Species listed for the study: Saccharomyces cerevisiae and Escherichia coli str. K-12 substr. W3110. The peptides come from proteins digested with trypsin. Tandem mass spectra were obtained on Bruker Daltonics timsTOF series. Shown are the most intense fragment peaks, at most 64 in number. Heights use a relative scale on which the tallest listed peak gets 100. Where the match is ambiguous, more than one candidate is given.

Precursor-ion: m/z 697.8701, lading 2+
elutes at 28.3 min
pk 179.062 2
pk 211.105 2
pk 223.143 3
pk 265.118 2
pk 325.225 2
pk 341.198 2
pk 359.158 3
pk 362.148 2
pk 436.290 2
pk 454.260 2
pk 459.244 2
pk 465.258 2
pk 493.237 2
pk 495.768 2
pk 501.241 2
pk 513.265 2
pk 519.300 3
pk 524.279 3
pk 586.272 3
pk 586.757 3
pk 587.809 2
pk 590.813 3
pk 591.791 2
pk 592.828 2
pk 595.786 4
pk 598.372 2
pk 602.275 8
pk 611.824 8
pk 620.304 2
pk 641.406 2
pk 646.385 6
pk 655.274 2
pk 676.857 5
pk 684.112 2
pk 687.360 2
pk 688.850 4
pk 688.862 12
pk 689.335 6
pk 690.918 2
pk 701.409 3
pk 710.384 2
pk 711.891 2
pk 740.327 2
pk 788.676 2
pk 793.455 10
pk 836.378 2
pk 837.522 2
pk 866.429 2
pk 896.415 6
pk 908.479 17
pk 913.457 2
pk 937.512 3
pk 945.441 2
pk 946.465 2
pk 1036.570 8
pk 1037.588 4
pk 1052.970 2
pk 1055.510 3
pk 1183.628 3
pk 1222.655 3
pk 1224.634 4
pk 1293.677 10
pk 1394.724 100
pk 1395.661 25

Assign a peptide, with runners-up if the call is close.
TAGEKDFSTLVAR
How sure: confident, 99%
Other candidates: none close

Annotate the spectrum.
359.158: b(4)
602.275: b(6)
611.824: y(11)++
646.385: y(6)
688.862: prec-H2O++
793.455: y(7)
836.378: b(8)
908.479: y(8)
1036.570: y(9)
1222.655: y(11)
1293.677: y(12)
1394.724: prec

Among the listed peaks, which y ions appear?
y6, y7, y8, y9, y11 and y12.

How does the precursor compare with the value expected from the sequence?
Compared with the calculated m/z (697.8673), the error amounts to +3.9 ppm.